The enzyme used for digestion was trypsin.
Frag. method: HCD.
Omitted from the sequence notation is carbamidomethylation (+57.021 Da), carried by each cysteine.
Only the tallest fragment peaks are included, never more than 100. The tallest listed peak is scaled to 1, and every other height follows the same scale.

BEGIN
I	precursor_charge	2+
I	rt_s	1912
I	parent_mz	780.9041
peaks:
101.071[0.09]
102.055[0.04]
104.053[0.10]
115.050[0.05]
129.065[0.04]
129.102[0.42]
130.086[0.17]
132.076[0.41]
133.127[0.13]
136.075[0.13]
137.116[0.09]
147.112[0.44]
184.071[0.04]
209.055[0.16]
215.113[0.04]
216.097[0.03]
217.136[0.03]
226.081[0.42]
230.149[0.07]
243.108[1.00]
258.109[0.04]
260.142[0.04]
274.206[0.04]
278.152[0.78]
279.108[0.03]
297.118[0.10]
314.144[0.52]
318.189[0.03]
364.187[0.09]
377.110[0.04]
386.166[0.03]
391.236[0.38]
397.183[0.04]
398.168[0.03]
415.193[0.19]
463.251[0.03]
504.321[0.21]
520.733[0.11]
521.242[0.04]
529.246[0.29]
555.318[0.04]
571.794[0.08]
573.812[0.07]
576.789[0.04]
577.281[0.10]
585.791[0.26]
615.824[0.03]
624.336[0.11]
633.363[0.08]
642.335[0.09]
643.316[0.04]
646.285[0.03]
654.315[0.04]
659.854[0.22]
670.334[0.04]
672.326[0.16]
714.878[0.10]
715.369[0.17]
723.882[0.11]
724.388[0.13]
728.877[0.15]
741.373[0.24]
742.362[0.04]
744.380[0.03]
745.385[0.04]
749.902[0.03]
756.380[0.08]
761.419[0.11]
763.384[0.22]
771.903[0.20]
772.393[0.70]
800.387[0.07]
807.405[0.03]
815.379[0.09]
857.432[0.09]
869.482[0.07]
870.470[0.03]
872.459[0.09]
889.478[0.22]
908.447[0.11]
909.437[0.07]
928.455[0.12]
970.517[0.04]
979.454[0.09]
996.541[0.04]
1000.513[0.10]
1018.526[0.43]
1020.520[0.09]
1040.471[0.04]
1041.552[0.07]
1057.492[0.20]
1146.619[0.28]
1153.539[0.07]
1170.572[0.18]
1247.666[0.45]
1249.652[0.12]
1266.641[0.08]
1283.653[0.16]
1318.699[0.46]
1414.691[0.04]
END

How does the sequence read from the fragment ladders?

Precursor record: m/z 780.9041 | charge 2+ | neutral mass 1559.794 Da.

Starting from water plus a proton (19.018), the y series reads from the C-terminus:
y1 147.112: +128.094 = K
y2 278.152: +131.040 = M
y3 391.236: +113.084 = L/I
y4 504.321: +113.085 = L/I
y5 633.363: +129.042 = E
y6 761.419: +128.056 = Q
y7 889.478: +128.059 = Q
y8 1018.526: +129.048 = E
y9 1146.619: +128.093 = K
y10 1247.666: +101.047 = T
y11 1318.699: +71.033 = A
Beyond the last y ion, up to the whole peptide (MH+): 242.10 = perhaps N + Q (order unknown)

b ladder, read from the N-terminal end, beginning with a proton (1.007):
b2 243.108: +242.101 = perhaps N + Q (order unknown)
b3 314.144: +71.036 = A
b4 415.193: +101.049 = T
b6 672.326: +257.133 = perhaps A + W, or E + K, or R + T (order unknown)
b7 800.387: +128.061 = Q
b8 928.455: +128.068 = Q
b9 1057.492: +129.037 = E
b10 1170.572: +113.080 = L/I
b11 1283.653: +113.081 = L/I
b12 1414.691: +131.038 = M
The last b ion falls 128.10 short of MH+ minus water, which corresponds to K

Putting the steps together: <gap 242.101>ATKEQQELLMK. This is not a full sequence. Mass does not tell L from I, so L stands for either.

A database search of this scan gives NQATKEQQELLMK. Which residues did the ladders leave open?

242.101: NQ, 242.102 by calculation
Its calculated mass is 1559.798 Da, and the precursor gives 1559.794.

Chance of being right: 99%
Explained peaks: 147.112 y1, 278.152 y2, 391.236 y3, 504.321 y4, 633.363 y5, 761.419 y6, 889.478 y7, 1018.526 y8, 1146.619 y9, 573.812 y9(2+), 1247.666 y10, 624.336 y10(2+), 1318.699 y11, 659.854 y11(2+), 723.882 y12(2+), 243.108 b2, 314.144 b3, 415.193 b4, 672.326 b6, 800.387 b7, 928.455 b8, 1057.492 b9, 529.246 b9(2+), 1170.572 b10, 585.791 b10(2+), 1283.653 b11, 642.335 b11(2+), 1414.691 b12, 129.102 y1-18, 130.086 y1-17, 260.142 y2-18, 872.459 y7-17, 1000.513 y8-18, 615.824 y10-17(2+), 714.878 y12-18(2+), 715.369 y12-17(2+), 226.081 b2-17, 297.118 b3-17, 397.183 b4-18, 398.168 b4-17, 654.315 b6-18, 1040.471 b9-17, 520.733 b9-17(2+), 1153.539 b10-17, 576.789 b10-18(2+), 577.281 b10-17(2+), 1266.641 b11-17, 215.113 a2, 771.903 precursor-18(2+), 772.393 precursor-17(2+), 230.149 TK internal, 258.109 EQ internal, 386.166 EQQ internal, 101.071 imm Q, 102.055 imm E, 104.053 imm M, 724.388 y12(2+) 13C